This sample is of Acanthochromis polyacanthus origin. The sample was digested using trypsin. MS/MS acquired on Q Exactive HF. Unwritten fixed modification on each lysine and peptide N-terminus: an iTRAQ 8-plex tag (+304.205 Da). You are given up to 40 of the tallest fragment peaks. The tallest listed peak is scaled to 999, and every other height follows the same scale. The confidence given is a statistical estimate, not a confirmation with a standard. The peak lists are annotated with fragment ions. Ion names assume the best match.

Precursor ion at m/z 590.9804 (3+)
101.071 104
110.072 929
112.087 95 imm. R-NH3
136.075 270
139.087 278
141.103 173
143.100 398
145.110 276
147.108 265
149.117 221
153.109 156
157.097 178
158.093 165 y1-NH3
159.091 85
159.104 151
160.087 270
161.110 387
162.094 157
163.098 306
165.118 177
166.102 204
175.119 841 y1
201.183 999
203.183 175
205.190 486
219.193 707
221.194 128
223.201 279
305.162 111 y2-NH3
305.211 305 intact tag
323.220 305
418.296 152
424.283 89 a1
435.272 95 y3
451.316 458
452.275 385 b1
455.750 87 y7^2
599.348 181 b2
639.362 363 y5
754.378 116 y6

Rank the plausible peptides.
{"FFFDRDGFLFR": "high"}

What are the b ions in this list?
b1 and b2.

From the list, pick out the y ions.
y1, y3, y5, y6 and y7.

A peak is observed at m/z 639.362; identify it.
The peak at m/z 639.362 belongs to y5, i.e. the last 5 residues (GFLFR), charge 1+.